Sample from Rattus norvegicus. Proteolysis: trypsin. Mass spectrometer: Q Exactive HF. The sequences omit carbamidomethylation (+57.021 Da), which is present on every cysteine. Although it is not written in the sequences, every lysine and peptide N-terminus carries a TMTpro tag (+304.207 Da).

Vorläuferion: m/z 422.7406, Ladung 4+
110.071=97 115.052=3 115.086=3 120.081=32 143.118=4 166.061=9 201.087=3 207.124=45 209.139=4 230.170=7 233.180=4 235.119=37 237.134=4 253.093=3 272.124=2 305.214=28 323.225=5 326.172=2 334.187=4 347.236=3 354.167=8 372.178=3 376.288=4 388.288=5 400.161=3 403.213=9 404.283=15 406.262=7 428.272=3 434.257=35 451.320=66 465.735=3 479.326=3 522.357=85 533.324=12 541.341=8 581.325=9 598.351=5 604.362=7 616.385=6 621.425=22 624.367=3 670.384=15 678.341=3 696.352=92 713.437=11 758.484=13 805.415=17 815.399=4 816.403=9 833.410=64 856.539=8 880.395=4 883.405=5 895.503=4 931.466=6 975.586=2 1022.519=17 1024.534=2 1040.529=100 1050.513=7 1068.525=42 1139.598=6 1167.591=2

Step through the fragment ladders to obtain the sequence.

In neutral form, the 4+ precursor at m/z 422.7406 has a mass of 1686.933 Da.

y series, reading in from the C-terminus, initial value water plus a proton (19.018):
y1 451.320: +432.302 = K(+304.21)
y2 522.357: +71.037 = A
y3 621.425: +99.068 = V
y4 758.484: +137.059 = H
Whole peptide (MH+) minus the last y ion: 929.46 = residues not identified by this step

b ions in order from the N-terminus, measured from a proton (1.007):
b1 434.257: +433.250 = E with the terminal +304.21
b2 581.325: +147.068 = F
b3 696.352: +115.027 = D
b4 833.410: +137.058 = H

From b 833.410, y 758.484 and the neutral mass: 97.05 = P

Record: peptide EFDHPHVAK, matched; mass 1686.934 Da, calculated.

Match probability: 99%
Ion assignments: 451.320 is y(1)+; 522.357 is y(2)+; 621.425 is y(3)+; 758.484 is y(4)+; 428.272 is y(5)++; 434.257 is b(1)+; 581.325 is b(2)+; 696.352 is b(3)+; 833.410 is b(4)+; 465.735 is b(5)++; 678.341 is b(3)-H2O+; 815.399 is b(4)-H2O+; 406.262 is a(1)+; 805.415 is a(4)+; 207.124 is HP-CO internal; 209.139 is HV-CO internal; 235.119 is HP internal; 237.134 is HV internal; 253.093 is DH internal; 334.187 is PHV internal; 372.178 is HPH internal; 400.161 is FDH internal; 110.071 is imm. H; 120.081 is imm. F; 305.214 is tag ion